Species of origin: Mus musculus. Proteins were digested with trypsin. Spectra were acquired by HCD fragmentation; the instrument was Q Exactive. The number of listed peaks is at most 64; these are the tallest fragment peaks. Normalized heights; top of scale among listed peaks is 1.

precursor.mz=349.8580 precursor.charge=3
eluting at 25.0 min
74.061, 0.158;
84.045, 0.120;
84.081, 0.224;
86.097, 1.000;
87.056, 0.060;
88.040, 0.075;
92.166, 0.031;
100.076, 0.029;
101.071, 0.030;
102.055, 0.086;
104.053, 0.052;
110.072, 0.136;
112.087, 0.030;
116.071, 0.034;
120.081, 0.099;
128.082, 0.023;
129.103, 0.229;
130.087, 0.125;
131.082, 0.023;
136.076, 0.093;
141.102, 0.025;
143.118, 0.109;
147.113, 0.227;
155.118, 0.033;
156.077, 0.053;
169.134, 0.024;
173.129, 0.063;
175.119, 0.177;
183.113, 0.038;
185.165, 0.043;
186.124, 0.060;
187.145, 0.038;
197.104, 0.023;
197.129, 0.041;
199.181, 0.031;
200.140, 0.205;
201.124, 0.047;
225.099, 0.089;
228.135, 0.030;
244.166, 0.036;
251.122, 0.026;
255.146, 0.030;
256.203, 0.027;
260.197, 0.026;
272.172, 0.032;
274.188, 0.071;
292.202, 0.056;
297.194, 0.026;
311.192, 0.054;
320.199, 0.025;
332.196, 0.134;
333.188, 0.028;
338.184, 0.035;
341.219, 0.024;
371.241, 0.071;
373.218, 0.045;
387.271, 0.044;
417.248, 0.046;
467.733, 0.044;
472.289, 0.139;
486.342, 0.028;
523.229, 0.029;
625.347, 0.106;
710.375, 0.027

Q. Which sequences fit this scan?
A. {"LSHYTDAIK": "very strong"}

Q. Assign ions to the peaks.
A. y1 at 147.113 | y1^2 at 74.061 | y2 at 260.197 | y6 at 710.375 | y8^2 at 467.733 | b2 at 201.124 | b3 at 338.184 | b4^2 at 251.122 | y1-H2O at 129.103 | y1-NH3 at 130.087 | b2-H2O at 183.113 | a2 at 173.129 | imm. K-NH3 at 84.081 | imm. L/I at 86.097 | imm. D at 88.040 | imm. H at 110.072 | imm. Y at 136.076